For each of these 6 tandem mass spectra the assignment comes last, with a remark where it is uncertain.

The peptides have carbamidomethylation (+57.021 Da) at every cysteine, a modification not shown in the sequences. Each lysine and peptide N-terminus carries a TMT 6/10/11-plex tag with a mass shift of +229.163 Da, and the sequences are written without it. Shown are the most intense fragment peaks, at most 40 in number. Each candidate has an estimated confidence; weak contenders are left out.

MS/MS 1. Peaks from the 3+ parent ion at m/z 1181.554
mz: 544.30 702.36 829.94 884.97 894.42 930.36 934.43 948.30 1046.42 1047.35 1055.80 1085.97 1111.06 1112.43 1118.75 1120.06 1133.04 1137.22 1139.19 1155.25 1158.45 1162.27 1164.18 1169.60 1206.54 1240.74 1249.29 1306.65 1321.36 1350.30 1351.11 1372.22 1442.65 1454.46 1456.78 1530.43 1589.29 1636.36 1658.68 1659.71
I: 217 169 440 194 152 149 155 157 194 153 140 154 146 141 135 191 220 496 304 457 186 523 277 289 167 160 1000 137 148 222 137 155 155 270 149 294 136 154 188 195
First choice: none found
Measured neutral mass: 3541.640 Da

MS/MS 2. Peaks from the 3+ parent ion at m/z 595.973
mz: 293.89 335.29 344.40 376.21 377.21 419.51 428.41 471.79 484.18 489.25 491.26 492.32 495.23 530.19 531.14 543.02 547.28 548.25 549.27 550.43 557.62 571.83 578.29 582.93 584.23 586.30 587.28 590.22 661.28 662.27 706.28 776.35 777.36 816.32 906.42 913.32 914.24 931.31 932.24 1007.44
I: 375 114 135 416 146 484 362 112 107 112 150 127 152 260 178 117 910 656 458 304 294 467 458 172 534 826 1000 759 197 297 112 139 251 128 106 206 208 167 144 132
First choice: SS(+79.97)DTSGSPATPLK, probability 40% / SSDTS(+79.97)GSPATPLK, probability 25% / SSDT(+79.97)SGSPATPLK, probability 15% / S(+79.97)SDTSGSPATPLK, probability 10%
The doubt is over which residue is modified.
Protein match: Amyloid beta A4 precursor protein-binding family B member 1-interacting protein (APBB1IP, Q7Z5R6); Location: 525-537; Measured neutral mass: 1784.897 Da
Peak annotations, taking the likeliest candidate:
293.89: y3 2+
344.40: y4 2+
376.21: y1
377.21: y1 M+1
428.41: y6 2+
471.79: y7 2+
484.18: b2
489.25: y2
491.26: y8-H2O 2+
586.30: y3
590.22: p-H2O 3+
706.28: b12 2+
913.32: b7-H2O
931.31: b7

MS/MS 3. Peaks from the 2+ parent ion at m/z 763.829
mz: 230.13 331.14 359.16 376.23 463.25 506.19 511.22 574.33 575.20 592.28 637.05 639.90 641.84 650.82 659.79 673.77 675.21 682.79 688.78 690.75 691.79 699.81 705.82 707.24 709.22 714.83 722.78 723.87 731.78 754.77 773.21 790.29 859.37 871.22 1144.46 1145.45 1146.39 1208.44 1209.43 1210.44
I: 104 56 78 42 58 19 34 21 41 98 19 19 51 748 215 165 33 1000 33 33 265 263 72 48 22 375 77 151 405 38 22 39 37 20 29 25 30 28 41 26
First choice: EM(+15.99)S(+79.97)M(+15.99)DESK, probability 99%
Modified residues: oxidation on M2, phosphorylation on S3 and oxidation on M4; Protein match: Leiomodin-1 (LMOD1, P29536); Location: 83-90; Measured neutral mass: 1525.643 Da
Peak annotations:
331.14: a1
376.23: y1
463.25: y2
506.19: b2
511.22: y6 2+
574.33: y3-H2O
575.20: b3-H3PO4
592.28: y3
707.24: y4
714.83: p-H3PO4 2+
754.77: p-H2O 2+

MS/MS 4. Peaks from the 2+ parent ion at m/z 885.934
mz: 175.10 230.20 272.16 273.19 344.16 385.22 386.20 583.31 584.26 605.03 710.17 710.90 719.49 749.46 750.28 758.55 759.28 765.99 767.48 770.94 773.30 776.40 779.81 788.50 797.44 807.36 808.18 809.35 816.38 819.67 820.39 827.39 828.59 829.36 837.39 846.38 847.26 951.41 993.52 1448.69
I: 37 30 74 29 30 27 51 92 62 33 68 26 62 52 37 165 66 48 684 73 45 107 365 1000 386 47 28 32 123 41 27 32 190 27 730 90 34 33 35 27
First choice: RQS(+79.97)PS(+79.97)PSTRPIR, probability 70% / RQSPS(+79.97)PS(+79.97)TRPIR, probability 10% / RQSPS(+79.97)PST(+79.97)RPIR, probability 5% / RQS(+79.97)PSPS(+79.97)TRPIR, probability 5%
The doubt is over which residue is modified.
Protein match: Serine/arginine repetitive matrix protein 1 (SRRM1, Q8IYB3); Location: 711-722; Measured neutral mass: 1769.853 Da
Peak annotations, taking the likeliest candidate:
175.10: y1
385.22: y3
386.20: b1
583.31: b3-H3PO4
809.35: y7-NH3
837.39: p-H3PO4 2+
993.52: y8

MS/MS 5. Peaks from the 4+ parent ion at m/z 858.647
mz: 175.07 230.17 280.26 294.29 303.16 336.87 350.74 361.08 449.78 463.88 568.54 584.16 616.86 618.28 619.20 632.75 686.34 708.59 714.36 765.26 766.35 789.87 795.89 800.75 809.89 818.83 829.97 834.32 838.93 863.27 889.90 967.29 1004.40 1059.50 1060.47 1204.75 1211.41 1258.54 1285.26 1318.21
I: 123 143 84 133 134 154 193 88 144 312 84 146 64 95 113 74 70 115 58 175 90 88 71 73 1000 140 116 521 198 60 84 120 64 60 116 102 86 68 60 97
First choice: KLPEPLSWRS(+79.97)DEEDEDSDFGEEQR, probability 50% / KLPEPLS(+79.97)WRSDEEDEDSDFGEEQR, probability 45%
The doubt is over which residue is modified.
Protein match: Glycerol-3-phosphate acyltransferase 1, mitochondrial (GPAM, Q9HCL2); Location: 679-702; Measured neutral mass: 3430.559 Da
Peak annotations, taking the likeliest candidate:
175.07: y1
294.29: b1 2+
303.16: y2
350.74: b2 2+
463.88: b4 2+
618.28: y5
708.59: b14-H3PO4 3+
765.26: y6
766.35: y6 M+1
789.87: b16-H3PO4 3+
818.83: b17-H3PO4 3+
834.32: p-H3PO4 4+
863.27: y7-NH3
889.90: b18 3+
967.29: y8
1004.40: b13-H3PO4 2+
1204.75: y20-H3PO4 2+ or y19 2+
1211.41: y10
1285.26: b18-H3PO4 2+
1318.21: y21 2+

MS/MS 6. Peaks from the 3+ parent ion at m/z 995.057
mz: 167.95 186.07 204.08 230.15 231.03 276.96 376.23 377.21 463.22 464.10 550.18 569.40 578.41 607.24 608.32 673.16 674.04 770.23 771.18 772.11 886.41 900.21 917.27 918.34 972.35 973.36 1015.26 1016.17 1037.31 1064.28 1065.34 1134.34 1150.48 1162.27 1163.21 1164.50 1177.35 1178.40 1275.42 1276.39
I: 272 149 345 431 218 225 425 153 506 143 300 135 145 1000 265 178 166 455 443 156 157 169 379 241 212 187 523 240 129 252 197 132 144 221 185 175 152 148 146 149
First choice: DS(+79.97)GSDEDFLM(+15.99)EDDDDSDYGSSK, probability 70% / DSGS(+79.97)DEDFLM(+15.99)EDDDDSDYGSSK, probability 30%
The doubt is over which residue is modified.
Protein match: Nuclear ubiquitous casein and cyclin-dependent kinase substrate 1 (NUCKS1, Q9H1E3); Location: 129-150; Measured neutral mass: 2982.149 Da
Peak annotations, taking the likeliest candidate:
376.23: y1
377.21: y1 M+1
463.22: y2
464.10: y2 M+1
550.18: y3
607.24: y4
608.32: y4 M+1
673.16: b5-H3PO4
770.23: y5
900.21: b6
917.27: b7-H3PO4
918.34: b7-H3PO4 M+1
972.35: y7
1015.26: b7
1016.17: b7 M+1
1064.28: b8-H3PO4
1065.34: b8-H3PO4 M+1
1134.34: a8
1162.27: b8
1163.21: b8 M+1
1164.50: y18 2+
1177.35: b9-H3PO4
1275.42: b9

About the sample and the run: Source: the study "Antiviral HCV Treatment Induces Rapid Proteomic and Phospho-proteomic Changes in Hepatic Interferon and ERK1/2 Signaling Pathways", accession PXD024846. The specimen is from Homo sapiens. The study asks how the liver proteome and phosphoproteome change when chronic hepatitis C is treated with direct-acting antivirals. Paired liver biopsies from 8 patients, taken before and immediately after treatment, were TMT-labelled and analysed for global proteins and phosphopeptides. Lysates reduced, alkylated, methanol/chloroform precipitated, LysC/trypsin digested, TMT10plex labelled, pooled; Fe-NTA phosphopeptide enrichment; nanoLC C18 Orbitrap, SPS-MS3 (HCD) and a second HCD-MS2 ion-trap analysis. Instrument of acquisition: Orbitrap Fusion. Expect fragment mass errors of up to 0.5 m/z.